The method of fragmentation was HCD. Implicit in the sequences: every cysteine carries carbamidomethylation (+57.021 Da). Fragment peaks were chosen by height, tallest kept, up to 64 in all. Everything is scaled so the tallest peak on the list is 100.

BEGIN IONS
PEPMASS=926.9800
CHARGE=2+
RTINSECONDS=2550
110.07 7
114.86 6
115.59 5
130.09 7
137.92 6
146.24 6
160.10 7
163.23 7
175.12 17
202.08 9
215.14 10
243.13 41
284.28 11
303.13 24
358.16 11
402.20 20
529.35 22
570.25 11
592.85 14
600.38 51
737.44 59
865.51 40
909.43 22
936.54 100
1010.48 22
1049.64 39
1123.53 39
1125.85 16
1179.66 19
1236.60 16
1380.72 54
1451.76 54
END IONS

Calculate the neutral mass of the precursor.
A neutral mass of 1851.945 Da follows from (m/z − 1.00728) × 2.

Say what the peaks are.
175.12 [y1 +R] | 529.35 [y4 +LQL] | 600.38 [y5 +A] | 737.44 [y6 +H] | 865.51 [y7 +Q] | 936.54 [y8 +A] | 1049.64 [y9 +I] | 1380.72 [y12 +SDE] | 1451.76 [y13 +A] | 303.13 [b3 +TSN] | 402.20 [b4 +V] | 202.08 [SN internal] | 215.14 [EI-CO internal] | 243.13 [EI internal] | 110.07 [immonium H]

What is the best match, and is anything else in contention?
TSNVASDEIAQHALQLR
Certainty: 0.99

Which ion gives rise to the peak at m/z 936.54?
m/z 936.54 corresponds to y8, i.e. the last 8 residues (AQHALQLR), charge 1+.

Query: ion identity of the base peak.
m/z 936.54 is due to y8, that is, the last 8 residues (AQHALQLR), charge 1+.

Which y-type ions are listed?
y1, y4, y5, y6, y7, y8, y9, y12 and y13.

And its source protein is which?
Mitochondrial disaggregase (CLPB, Q9H078), residues 494 to 510.